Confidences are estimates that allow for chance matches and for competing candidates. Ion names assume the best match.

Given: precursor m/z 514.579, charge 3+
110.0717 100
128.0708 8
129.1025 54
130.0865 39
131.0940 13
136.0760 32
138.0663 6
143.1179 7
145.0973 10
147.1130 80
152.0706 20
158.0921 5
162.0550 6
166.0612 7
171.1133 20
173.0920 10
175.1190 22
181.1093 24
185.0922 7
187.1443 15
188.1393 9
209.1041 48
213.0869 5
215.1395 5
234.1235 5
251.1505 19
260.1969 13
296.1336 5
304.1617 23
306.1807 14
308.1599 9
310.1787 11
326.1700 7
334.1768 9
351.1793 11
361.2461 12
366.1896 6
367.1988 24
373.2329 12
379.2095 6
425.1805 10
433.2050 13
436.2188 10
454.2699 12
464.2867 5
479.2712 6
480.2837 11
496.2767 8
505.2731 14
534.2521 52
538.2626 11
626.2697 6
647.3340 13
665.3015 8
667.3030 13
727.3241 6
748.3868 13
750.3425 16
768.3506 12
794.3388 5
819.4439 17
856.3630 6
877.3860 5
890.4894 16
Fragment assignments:
ion	m/z
y1	175.1190
y2	304.1617
y3	433.2050
y4	534.2521
y5	647.3340
y6	748.3868
b2	251.1505
b3	379.2095
b6	665.3015
b7	794.3388
y1-NH3	158.0921
b5-NH3^2	296.1336
b8-H2O	877.3860
imm(H)	110.0717
Sequence: LHQDNGETITEER
Confidence: near certain, 99%
Molecular formula: C62H100N20O26
Calculated monoisotopic mass: 1540.7118 Da
Intensity explained: 28%
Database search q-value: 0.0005
Organism: Caenorhabditis elegans

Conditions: Species in the dataset: Caenorhabditis elegans and Homo sapiens. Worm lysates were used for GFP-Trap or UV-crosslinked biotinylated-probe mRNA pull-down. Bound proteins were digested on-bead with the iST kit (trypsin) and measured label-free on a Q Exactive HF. Digestion was done with trypsin. The spectra come from Q Exactive HF, and fragmentation was by HCD.